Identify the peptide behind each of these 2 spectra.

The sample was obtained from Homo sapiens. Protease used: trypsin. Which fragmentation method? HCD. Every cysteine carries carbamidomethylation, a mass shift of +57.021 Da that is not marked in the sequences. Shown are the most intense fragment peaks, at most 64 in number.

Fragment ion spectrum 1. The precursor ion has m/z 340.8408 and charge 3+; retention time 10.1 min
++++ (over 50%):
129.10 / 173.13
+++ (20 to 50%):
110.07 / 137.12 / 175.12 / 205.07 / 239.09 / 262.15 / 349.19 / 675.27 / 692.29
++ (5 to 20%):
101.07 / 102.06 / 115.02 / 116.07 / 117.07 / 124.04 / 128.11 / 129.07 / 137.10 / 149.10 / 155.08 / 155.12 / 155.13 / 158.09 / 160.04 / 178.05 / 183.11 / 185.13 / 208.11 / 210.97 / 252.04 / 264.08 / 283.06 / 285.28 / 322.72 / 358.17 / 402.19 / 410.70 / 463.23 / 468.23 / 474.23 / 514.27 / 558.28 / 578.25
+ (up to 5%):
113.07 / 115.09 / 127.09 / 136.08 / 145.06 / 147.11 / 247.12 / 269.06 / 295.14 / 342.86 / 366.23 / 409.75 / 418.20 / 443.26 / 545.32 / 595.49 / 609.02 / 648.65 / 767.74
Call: TVKNDNSSR
Confidence in the match: confident, 99%
Order not fixed by the main ion series: T1-V2
Fragment matches: 175.12 = y1 | 262.15 = y2 | 349.19 = y3 | 463.23 = y4 | 578.25 = y5 | 692.29 = y6 | 410.70 = y7^2+ | 443.26 = b4 | 558.28 = b5 | 158.09 = y1-NH3 | 675.27 = y6-NH3 | 402.19 = y7-NH3^2+ | 183.11 = b2-H2O | 173.13 = a2 | 358.17 = int KND

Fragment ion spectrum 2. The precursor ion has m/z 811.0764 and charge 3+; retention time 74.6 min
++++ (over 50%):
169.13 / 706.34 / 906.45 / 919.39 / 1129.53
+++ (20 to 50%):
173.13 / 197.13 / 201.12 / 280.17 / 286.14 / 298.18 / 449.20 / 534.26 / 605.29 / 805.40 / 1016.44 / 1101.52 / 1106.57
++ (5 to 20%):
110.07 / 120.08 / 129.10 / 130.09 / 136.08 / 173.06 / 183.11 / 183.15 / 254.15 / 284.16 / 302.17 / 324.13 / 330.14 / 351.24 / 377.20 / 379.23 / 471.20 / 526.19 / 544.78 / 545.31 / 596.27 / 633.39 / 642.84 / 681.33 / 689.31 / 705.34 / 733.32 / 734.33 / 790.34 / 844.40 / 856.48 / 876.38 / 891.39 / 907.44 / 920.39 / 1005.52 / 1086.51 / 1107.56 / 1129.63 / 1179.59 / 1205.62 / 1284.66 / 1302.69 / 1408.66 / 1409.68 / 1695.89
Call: [Carbamyl]-EIYFHGEPIPVTVTVTNNTEK
Confidence in the match: confident, 99%
Protein: S-arrestin (SAG, P10523); Order not fixed by the main ion series: P10-V11, T19-K21
Fragment matches: 377.20 = y3 | 605.29 = y5 | 706.34 = y6 | 805.40 = y7 | 906.45 = y8 | 1005.52 = y9 | 1106.57 = y10 | 1302.69 = y12 | 173.06 = b1 | 286.14 = b2 | 449.20 = b3 | 596.27 = b4 | 733.32 = b5 | 790.34 = b6 | 919.39 = b7 | 1016.44 = b8 | 1129.53 = b9 | 129.10 = y1-H2O | 130.09 = y1-NH3 | 689.31 = y6-NH3 | 544.78 = y10-H2O^2+ | 642.84 = y12-H2O^2+ | 705.34 = a5 | 169.13 = int PV-CO | 173.13 = int VT-CO | 183.11 = int VT-H2O | 197.13 = int PV | 201.12 = int VT | 280.17 = int PVT-H2O | 284.16 = int TVT-H2O | 298.18 = int PVT | 302.17 = int TVT | 324.13 = int HGE | 330.14 = int TNN | 471.20 = int FHGE | 110.07 = H immonium | 120.08 = F immonium | 136.08 = Y immonium